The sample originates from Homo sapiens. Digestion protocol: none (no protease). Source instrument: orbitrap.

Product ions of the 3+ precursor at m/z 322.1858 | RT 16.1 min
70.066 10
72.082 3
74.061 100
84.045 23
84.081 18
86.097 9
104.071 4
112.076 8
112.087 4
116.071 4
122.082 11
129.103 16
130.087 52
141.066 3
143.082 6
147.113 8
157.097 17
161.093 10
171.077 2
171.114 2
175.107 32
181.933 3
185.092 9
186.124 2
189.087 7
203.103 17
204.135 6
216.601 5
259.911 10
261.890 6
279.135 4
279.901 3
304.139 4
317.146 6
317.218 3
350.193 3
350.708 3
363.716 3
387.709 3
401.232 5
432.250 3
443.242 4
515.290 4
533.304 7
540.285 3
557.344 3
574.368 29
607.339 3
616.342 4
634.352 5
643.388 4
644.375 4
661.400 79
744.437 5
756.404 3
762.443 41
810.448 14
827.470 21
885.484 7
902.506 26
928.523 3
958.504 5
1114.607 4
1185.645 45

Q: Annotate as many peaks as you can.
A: 147.113 -> y1 +K | 74.061 -> y1²⁺ | 204.135 -> y2 +G | 317.218 -> y3 +I | 574.368 -> y5 +TR | 661.400 -> y6 +S | 762.443 -> y7 +T | 432.250 -> y8²⁺ +T | 203.103 -> b2 +TT | 129.103 -> y1-H2O | 130.087 -> y1-NH3 | 186.124 -> y2-H2O | 557.344 -> y5-NH3 | 643.388 -> y6-H2O | 644.375 -> y6-NH3 | 744.437 -> y7-H2O | 185.092 -> b2-H2O | 175.107 -> a2 | 161.093 -> int TS-CO | 171.077 -> int TS-H2O | 171.114 -> int IG | 189.087 -> int TS | 84.081 -> immonium K-NH3 | 86.097 -> immonium L/I | 112.087 -> immonium R-NH3

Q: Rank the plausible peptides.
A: TTTSTRIGK
Certainty: 0.99

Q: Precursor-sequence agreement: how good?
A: Since the calculated m/z is 322.1856, the error works out to +0.7 ppm.

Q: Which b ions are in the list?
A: b2.

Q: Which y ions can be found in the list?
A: y1, y2, y3, y5, y6, y7 and y8.